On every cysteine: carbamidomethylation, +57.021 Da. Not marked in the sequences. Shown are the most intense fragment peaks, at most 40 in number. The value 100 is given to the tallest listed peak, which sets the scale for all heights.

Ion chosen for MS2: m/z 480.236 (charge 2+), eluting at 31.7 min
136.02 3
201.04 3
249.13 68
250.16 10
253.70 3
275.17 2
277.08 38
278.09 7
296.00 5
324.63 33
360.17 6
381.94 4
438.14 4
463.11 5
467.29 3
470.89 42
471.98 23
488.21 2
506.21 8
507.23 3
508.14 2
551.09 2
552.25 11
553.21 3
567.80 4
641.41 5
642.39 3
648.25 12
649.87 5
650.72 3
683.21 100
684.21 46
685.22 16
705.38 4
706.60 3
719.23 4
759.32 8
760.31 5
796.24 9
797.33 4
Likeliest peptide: YLMNYGAK (prob. 99%)
Modifications: none
Formula: C44H66N10O12S
Monoisotopic mass: 958.4582 Da
Intensity explained: 62%
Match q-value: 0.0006
Precursor neutral mass: 958.457 Da
Assigned peaks:
m/z 683.21: y6
m/z 249.13: a2
m/z 684.21: y6 13C
m/z 470.89: p-18^2
m/z 277.08: b2
m/z 552.25: y5
m/z 796.24: y7 or b7-17
m/z 438.14: y4
m/z 201.04: y2-17
m/z 553.21: y5 13C
m/z 275.17: y3

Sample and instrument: Protease: trypsin. Fragmentation technique: CID. The fragment scans are low resolution (about ±0.5 m/z).